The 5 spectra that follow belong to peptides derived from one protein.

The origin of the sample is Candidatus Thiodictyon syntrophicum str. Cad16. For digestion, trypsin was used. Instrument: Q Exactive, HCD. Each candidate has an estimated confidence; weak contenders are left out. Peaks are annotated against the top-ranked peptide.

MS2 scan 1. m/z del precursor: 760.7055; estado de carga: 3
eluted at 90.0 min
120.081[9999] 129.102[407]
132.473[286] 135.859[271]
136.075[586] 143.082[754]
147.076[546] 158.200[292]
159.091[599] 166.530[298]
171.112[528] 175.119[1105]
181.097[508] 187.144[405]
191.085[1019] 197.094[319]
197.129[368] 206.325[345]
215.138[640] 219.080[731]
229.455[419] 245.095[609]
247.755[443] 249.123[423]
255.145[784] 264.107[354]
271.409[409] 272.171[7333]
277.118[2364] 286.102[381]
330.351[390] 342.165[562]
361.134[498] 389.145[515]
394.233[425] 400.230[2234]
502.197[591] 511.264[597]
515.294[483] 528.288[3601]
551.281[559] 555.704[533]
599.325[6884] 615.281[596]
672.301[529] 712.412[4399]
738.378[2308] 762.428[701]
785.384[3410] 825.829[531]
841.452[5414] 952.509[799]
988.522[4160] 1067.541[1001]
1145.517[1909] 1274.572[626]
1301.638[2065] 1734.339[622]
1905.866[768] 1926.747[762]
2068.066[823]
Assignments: 175.119: y(1), 272.171: y(2), 400.230: y(3), 528.288: y(4), 599.325: y(5), 712.412: y(6), 841.452: y(7), 988.522: y(8), 245.095: b(2), 502.197: b(5), 615.281: b(6), 672.301: b(7), 785.384: b(8), 1145.517: b(12), 255.145: y(2)-NH3, 511.264: y(4)-NH3, 181.097: b(2)-CH4SO, 551.281: b(6)-CH4SO, 1274.572: b(13)-H2O, 171.112: int LG, 187.144: int IT-CO, 197.129: int IT-H2O, 215.138: int IT, 249.123: int FE-CO, 277.118: int FE, 361.134: int TSDG, 120.081: Imm-F
Sequence: M[Oxidation]PGAELGITSDGFFELAQQPR
How sure: almost certain, 98%

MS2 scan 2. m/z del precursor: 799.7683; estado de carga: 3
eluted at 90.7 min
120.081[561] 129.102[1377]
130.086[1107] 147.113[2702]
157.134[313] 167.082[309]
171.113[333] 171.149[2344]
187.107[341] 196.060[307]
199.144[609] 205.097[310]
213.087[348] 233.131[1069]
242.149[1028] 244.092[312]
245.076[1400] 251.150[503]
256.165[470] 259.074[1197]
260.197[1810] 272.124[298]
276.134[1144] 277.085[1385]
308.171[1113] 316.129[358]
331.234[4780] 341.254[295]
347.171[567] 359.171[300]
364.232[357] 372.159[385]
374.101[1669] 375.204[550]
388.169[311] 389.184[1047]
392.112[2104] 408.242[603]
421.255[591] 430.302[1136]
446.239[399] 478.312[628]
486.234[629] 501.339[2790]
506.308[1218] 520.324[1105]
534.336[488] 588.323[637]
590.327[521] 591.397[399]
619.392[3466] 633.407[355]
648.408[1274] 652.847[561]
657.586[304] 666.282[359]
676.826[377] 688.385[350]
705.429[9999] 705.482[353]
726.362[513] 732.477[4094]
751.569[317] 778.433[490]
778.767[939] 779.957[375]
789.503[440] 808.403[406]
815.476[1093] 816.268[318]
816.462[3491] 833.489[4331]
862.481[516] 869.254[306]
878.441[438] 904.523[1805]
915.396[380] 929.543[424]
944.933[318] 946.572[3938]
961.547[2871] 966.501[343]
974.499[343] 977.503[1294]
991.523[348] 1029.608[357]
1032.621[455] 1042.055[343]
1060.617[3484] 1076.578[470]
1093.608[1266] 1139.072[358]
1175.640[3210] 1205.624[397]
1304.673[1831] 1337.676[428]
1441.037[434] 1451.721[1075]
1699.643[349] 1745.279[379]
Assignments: 147.113: y(1), 260.197: y(2), 331.234: y(3), 430.302: y(4), 501.339: y(5), 648.408: y(6), 705.429: y(7), 833.489: y(8), 946.572: y(9), 1093.608: y(10), 1337.676: y(12), 199.144: b(2), 256.165: b(3), 506.308: b(5), 619.392: b(6), 732.477: b(7), 789.503: b(8), 904.523: b(9), 961.547: b(10), 1060.617: b(11), 1175.640: b(12), 588.323: b(12)^2, 1304.673: b(13), 652.847: b(13)^2, 1451.721: b(14), 726.362: b(14)^2, 129.102: y(1)-H2O, 130.086: y(1)-NH3, 816.462: y(8)-NH3, 929.543: y(9)-NH3, 1029.608: y(10)-CH4SO, 1076.578: y(10)-NH3, 1205.624: y(11)-NH3, 171.149: a(2), 478.312: a(5), 591.397: a(6), 1032.621: a(11), 778.433: prec-CH4SO^3, 171.113: int GI, 205.097: int GF, 242.149: int LQ, 245.076: int DE, 251.150: int IH, 259.074: int EM[Oxidation]-H2O, 272.124: int DGV, 276.134: int GFA, 277.085: int EM[Oxidation], 308.171: int GIH, 364.232: int IHL, 374.101: int DEM[Oxidation]-H2O, 375.204: int GFAV, 389.184: int M[Oxidation]LQ, 392.112: int DEM[Oxidation], 421.255: int GIHL, 446.239: int LQGF, 120.081: Imm-F, 778.767: prec-CH4SO^3 M+1
Sequence: VVGIHLIGDGVDEM[Oxidation]LQGFAVALK
How sure: almost certain, 99%

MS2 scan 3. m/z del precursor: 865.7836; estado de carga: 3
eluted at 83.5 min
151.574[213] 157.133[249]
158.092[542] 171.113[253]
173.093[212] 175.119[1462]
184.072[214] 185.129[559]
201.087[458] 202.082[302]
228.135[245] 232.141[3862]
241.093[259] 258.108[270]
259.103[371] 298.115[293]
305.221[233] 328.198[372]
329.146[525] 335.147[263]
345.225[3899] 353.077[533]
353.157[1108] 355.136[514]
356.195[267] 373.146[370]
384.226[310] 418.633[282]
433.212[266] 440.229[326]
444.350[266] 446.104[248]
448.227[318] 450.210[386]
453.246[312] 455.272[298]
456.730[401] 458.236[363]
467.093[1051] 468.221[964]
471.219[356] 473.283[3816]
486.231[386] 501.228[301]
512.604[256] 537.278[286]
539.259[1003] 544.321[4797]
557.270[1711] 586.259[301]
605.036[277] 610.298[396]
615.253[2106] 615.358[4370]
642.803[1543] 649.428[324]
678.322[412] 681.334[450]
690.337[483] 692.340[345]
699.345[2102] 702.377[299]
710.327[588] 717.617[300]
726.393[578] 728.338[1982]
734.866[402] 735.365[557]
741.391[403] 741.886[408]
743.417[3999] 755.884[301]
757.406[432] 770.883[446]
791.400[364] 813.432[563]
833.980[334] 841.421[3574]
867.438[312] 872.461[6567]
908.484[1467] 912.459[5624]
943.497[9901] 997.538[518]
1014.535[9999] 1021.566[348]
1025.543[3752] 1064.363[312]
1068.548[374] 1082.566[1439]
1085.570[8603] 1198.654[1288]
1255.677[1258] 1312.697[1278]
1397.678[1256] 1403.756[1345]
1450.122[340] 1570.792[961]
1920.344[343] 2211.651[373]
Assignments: 175.119: y(1), 232.141: y(2), 345.225: y(3), 473.283: y(4), 544.321: y(5), 615.358: y(6), 743.417: y(7), 872.461: y(8), 943.497: y(9), 1014.535: y(10), 1085.570: y(11), 1198.654: y(12), 1255.677: y(13), 1312.697: y(14), 1570.792: y(18), 353.157: b(3), 615.253: b(5), 728.338: b(6), 841.421: b(7), 912.459: b(8), 456.730: b(8)^2, 1025.543: b(9), 1082.566: b(10), 1397.678: b(15), 699.345: b(15)^2, 755.884: b(16)^2, 791.400: b(17)^2, 158.092: y(1)-NH3, 328.198: y(3)-NH3, 455.272: y(4)-H2O, 726.393: y(7)-NH3, 1068.548: y(11)-NH3, 335.147: b(3)-H2O, 710.327: b(6)-H2O, 690.337: b(15)-H2O^2, 157.133: int IA-CO, 171.113: int IG, 173.093: int AE-CO, 184.072: int GGS-H2O, 185.129: int IA, 201.087: int AE, 202.082: int GGS, 228.135: int IGG, 258.108: int EQ, 259.103: int GGGS, 329.146: int AEQ, 384.226: int AAQL
Sequence: SQHFDLIAIGGGSGGLAAAEQAAQLGR
How sure: almost certain, 99%

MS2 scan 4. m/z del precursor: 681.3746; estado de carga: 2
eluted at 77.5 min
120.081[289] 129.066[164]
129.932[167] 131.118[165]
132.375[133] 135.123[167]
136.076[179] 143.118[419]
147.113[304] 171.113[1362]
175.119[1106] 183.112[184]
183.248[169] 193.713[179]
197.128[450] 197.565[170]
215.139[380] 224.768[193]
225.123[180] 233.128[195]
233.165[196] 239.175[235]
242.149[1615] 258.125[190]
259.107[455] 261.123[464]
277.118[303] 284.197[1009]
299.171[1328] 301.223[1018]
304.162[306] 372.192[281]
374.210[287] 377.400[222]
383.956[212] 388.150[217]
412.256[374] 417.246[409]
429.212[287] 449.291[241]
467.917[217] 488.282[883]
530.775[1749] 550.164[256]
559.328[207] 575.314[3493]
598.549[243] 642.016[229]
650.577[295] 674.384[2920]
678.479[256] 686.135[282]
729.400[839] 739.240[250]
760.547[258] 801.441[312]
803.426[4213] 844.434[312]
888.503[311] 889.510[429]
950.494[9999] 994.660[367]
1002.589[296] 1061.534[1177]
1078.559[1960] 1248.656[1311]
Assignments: 175.119: y(1), 304.162: y(2), 417.246: y(3), 488.282: y(4), 575.314: y(5), 674.384: y(6), 803.426: y(7), 950.494: y(8), 1078.559: y(9), 1248.656: y(11), 171.113: b(2), 284.197: b(3), 412.256: b(4), 559.328: b(5), 1061.534: y(9)-NH3, 530.775: y(9)-H2O^2, 143.118: a(2), 242.149: int LQ, 259.107: int FE-H2O, 277.118: int FE, 299.171: int GLQ, 120.081: Imm-F
Sequence: LGLQFEVSALER
How sure: almost certain, 99%

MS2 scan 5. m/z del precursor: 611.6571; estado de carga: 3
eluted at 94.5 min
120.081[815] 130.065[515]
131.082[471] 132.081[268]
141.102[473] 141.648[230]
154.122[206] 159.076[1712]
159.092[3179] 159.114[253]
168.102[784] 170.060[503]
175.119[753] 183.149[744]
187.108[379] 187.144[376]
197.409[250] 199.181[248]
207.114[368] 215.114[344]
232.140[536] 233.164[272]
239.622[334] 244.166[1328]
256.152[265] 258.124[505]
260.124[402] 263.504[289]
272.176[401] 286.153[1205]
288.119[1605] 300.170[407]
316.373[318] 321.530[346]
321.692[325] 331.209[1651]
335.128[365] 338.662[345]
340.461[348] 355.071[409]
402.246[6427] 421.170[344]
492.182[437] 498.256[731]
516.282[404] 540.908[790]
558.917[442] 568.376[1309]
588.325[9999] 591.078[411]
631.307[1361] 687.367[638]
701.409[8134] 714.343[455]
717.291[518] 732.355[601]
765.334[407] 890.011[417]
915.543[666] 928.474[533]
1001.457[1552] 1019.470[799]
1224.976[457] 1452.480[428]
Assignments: 175.119: y(1), 232.140: y(2), 331.209: y(3), 402.246: y(4), 588.325: y(5), 701.409: y(6), 915.543: y(8), 159.076: b(2), 288.119: b(3), 498.256: b(5), 1019.470: b(10), 215.114: y(2)-NH3, 286.153: y(5)-NH3^2, 1001.457: b(10)-H2O, 131.082: a(2), 260.124: a(3), 258.124: int WA, 272.176: int IW-CO, 300.170: int IW, 421.170: int TGFD, 516.282: int PLTGF, 631.307: int PLTGFD, 120.081: Imm-F, 159.092: Imm-W
Sequence: TGEPLTGFDTIIWAVGR
How sure: almost certain, 99%

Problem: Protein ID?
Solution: Glutathione-disulfide reductase (THSYN_16980, A0A2K8UA64).

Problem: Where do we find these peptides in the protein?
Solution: SQHFDLIAIGGGSGGLAAAEQAAQLGR (2-28), MPGAELGITSDGFFELAQQPR (147-167), LGLQFEVSALER (224-235), TGEPLTGFDTIIWAVGR (246-262), VVGIHLIGDGVDEMLQGFAVALK (400-422).

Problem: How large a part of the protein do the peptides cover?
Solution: Coverage: 100 of 459 residues, 22%.